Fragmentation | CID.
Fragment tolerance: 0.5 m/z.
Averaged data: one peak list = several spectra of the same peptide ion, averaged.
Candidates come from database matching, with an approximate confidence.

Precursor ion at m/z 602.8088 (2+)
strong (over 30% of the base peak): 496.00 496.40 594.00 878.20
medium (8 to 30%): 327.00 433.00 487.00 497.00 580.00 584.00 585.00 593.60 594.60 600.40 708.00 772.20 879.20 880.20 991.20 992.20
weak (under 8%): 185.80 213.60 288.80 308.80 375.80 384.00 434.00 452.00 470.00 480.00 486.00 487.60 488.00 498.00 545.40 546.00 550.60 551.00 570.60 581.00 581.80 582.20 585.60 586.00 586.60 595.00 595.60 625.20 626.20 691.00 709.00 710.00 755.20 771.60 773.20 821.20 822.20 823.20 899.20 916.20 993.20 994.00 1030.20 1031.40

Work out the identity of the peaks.
* 433.00 = y4
* 580.00 = y5
* 708.00 = y6
* 821.20 = y7
* 878.20 = y8
* 991.20 = y9
* 496.00 = y9 2+
* 327.00 = b3
* 384.00 = b4
* 625.20 = b6
* 772.20 = b7
* 916.20 = b9
* 691.00 = y6-NH3
* 480.00 = b5-NH3
* 755.20 = b7-NH3
* 899.20 = b9-NH3
* 594.00 = p-H2O 2+
* 434.00 = y4 iso1
* 581.00 = y5 iso1
* 709.00 = y6 iso1
* 773.20 = b7 iso1
* 822.20 = y7 iso1
* 879.20 = y8 iso1
* 992.20 = y9 iso1

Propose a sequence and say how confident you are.
1. NVIGLQM[+15.9949]GSNR, probability 99%

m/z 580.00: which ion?
m/z 580.00 is assigned as y5, that is, the last 5 residues (MGSNR), charge 1+.

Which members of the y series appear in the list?
y4, y5, y6, y7, y8 and y9.

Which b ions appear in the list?
b3, b4, b6, b7 and b9.